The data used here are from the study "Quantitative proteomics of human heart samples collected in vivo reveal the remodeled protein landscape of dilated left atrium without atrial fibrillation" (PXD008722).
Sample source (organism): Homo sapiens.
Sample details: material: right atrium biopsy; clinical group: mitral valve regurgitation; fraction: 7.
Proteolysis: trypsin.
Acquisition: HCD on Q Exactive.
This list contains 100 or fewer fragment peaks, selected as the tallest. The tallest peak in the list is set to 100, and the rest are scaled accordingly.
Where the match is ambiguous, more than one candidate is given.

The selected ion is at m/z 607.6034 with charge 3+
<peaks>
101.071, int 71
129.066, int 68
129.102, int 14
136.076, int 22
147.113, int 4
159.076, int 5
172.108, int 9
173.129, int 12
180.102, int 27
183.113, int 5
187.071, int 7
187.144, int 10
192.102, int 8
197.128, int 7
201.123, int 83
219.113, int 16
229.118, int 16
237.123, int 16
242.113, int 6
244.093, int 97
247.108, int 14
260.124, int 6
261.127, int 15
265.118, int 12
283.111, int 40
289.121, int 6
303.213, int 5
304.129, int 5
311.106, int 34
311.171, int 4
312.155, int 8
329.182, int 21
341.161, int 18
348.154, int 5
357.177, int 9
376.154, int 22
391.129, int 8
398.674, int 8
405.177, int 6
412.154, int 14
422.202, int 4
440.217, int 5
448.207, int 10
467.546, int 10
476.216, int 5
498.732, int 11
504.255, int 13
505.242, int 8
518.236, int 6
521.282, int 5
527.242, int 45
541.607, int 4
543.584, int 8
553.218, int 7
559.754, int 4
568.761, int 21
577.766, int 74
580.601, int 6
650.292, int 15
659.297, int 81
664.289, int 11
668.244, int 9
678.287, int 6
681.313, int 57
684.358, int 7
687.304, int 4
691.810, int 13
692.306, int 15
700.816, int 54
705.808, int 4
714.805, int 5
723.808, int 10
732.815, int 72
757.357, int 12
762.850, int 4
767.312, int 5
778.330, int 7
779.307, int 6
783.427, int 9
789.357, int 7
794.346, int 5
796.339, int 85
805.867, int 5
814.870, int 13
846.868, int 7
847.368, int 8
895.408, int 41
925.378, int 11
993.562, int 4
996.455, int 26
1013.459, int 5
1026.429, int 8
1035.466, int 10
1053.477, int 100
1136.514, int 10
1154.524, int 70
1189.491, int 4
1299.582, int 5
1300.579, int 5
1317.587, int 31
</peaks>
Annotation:
147.113,y1+ +K
303.213,y2+ +R
521.282,y3+ +W[+31.9898]
681.313,y4+ +C[+57.0215]
341.161,y4++
796.339,y5+ +D
398.674,y5++
895.408,y6+ +V
448.207,y6++
996.455,y7+ +T
498.732,y7++
1053.477,y8+ +G
527.242,y8++
1154.524,y9+ +T
577.766,y9++
1317.587,y10+ +Y
659.297,y10++
732.815,y11++ +M[+15.9949]
789.357,y12++ +I
846.868,y13++ +D
129.066,b2+ +GA
244.093,b3+ +D
357.177,b4+ +I
129.102,y1-H2O+
504.255,y3-NH3+
664.289,y4-NH3+
778.330,y5-H2O+
779.307,y5-NH3+
1035.466,y8-H2O+
518.236,y8-H2O++
1136.514,y9-H2O+
568.761,y9-H2O++
1299.582,y10-H2O+
650.292,y10-H2O++
700.816,y11-CH4SO++
723.808,y11-H2O++
757.357,y12-CH4SO++
814.870,y13-CH4SO++
440.217,b5-CH4SO+
101.071,a2+
329.182,a4+
159.076,int TG
173.129,int TV-CO
183.113,int TV-H2O
187.071,int AD
201.123,int TV
229.118,int DI
237.123,int YT-CO
242.113,int TGT-H2O
247.108,int YT-H2O
260.124,int TGT
261.127,int IM[+15.9949]
265.118,int YT
283.111,int M[+15.9949]Y-CO
311.106,int M[+15.9949]Y
376.154,int DIM[+15.9949]
412.154,int M[+15.9949]YT
136.076,imm. Y
847.368,y13++ isotope
1300.579,y10-H2O+ isotope
Peptide matches:
#1 GADIM[+15.9949]YTGTVDC[+57.0215]W[+31.9898]RK (90%)
Modified residues: oxidation on M5, carbamidomethylation on C12 and dioxidation on W13
Chemical formula: C76H117N21O27S2
Calculated mass: 1819.7869 Da
Error: +0.8 ppm
Matched intensity: 84%
Bonds covered: 13 of 14
Neutral mass: 1819.788 Da